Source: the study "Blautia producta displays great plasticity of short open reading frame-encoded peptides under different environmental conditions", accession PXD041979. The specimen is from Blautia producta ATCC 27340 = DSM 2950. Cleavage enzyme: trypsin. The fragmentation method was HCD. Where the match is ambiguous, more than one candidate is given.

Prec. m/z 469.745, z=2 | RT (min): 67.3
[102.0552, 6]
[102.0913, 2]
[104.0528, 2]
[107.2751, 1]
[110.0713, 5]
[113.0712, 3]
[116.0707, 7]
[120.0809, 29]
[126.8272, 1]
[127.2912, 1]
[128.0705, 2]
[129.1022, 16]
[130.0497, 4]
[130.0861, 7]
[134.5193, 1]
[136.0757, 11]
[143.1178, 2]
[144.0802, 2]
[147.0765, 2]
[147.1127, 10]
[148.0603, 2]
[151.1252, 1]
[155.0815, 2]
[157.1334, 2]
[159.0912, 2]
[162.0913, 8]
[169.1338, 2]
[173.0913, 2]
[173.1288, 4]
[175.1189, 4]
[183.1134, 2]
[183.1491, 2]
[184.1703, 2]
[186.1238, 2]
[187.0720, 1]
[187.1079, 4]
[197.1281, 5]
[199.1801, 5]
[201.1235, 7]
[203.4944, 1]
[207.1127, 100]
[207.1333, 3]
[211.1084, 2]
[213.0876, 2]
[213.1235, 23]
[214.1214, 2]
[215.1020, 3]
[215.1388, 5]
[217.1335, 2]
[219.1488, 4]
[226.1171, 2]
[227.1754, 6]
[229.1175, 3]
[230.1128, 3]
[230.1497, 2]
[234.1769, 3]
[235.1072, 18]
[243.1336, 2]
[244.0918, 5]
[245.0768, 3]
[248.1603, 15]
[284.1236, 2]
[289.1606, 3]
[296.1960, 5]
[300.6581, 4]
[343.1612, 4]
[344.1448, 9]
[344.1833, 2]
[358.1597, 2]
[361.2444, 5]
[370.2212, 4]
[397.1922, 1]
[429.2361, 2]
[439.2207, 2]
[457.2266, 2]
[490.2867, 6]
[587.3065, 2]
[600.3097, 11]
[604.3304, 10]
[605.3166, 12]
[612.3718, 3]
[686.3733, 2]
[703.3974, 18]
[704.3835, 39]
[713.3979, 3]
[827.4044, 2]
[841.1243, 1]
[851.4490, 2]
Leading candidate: SFVN(+0.98)EITK, strong, 95%
PTMs: deamidation on N4 | Molecular formula: C42H67N9O15 | Monoisotopic mass: 937.4757 Da | Backbone bonds with an ion: 7 of 7 | From protein: HPr family phosphocarrier protein (GXM18_20570, A0ABX6JC16) | Position in protein: 16-23
Interpreted peaks: 102.0552 = imm(E) | 120.0809 = imm(F) | 129.1022 = y1-H2O | 130.0861 = y1-NH3 | 147.1127 = y1 | 187.1079 = int(VN(+0.98)-CO) | 197.1281 = int(IT-H2O) | 207.1127 = a2 | 215.1020 = int(VN(+0.98)) | 215.1388 = int(IT) | 230.1497 = y2-H2O | 235.1072 = b2 | 243.1336 = int(EI) | 245.0768 = int(N(+0.98)E) | 248.1603 = y2 | 344.1448 = int(VN(+0.98)E) | 344.1833 = y6-NH3^2+ | 358.1597 = int(N(+0.98)EI) | 361.2444 = y3 | 457.2266 = int(VN(+0.98)EI) | 490.2867 = y4 | 587.3065 = y5-H2O | 605.3166 = y5 | 686.3733 = y6-H2O | 704.3835 = y6 | 851.4490 = y7